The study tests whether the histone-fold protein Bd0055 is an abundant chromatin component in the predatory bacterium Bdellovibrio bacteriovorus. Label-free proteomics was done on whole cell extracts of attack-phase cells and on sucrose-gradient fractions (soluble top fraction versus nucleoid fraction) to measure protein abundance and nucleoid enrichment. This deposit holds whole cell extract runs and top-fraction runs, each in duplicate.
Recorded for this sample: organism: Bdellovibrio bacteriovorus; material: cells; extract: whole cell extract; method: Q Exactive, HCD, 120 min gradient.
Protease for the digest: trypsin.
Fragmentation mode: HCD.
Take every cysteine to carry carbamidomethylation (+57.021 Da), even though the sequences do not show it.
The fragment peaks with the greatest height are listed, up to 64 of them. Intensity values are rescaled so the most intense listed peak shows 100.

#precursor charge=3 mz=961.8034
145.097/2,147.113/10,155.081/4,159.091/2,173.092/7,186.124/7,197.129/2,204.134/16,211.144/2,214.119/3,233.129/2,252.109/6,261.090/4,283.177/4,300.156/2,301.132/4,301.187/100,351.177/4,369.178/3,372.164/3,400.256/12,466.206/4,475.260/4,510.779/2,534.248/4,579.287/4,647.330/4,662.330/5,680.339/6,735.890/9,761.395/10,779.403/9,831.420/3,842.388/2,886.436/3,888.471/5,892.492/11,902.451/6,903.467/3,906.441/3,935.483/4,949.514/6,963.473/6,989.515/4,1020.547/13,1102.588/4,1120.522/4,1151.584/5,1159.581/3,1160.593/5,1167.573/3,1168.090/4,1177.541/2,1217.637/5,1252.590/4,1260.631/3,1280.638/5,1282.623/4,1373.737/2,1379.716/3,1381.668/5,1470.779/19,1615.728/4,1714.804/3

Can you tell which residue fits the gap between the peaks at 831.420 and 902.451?
Delta = 71.031; match: alanine (A) (residue mass 71.037).

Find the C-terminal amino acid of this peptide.
Lysine, K.

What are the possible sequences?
{"GGHVDLTVLGAMEVDETGSIANWMVPGK": "99%"}

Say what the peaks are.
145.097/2 ?,147.113/10 y1,155.081/4 internal PG,159.091/2 imm W,173.092/7 ?,186.124/7 y2-18,197.129/2 internal VP,204.134/16 y2,211.144/2 ?,214.119/3 ?,233.129/2 ?,252.109/6 b3,261.090/4 internal ME,283.177/4 y3-18,300.156/2 ?,301.132/4 internal NW,301.187/100 y3,351.177/4 b4,369.178/3 ?,372.164/3 internal ANW,400.256/12 y4,466.206/4 b5,475.260/4 b10(2+),510.779/2 b11(2+),534.248/4 ?,579.287/4 b6,647.330/4 ?,662.330/5 b7-18,680.339/6 b7,735.890/9 ?,761.395/10 b8-18,779.403/9 b8,831.420/3 y7,842.388/2 ?,886.436/3 ?,888.471/5 ?,892.492/11 b9,902.451/6 y8,903.467/3 ?,906.441/3 ?,935.483/4 ?,949.514/6 b10,963.473/6 ?,989.515/4 ?,1020.547/13 b11,1102.588/4 y10,1120.522/4 ?,1151.584/5 b12,1159.581/3 y11,1160.593/5 y11+i,1167.573/3 ?,1168.090/4 ?,1177.541/2 ?,1217.637/5 ?,1252.590/4 ?,1260.631/3 y12,1280.638/5 b13,1282.623/4 ?,1373.737/2 ?,1379.716/3 b14,1381.668/5 ?,1470.779/19 ?,1615.728/4 ?,1714.804/3 y16-18

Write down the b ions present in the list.
b3, b4, b5, b6, b7, b8, b9, b10, b11, b12, b13 and b14.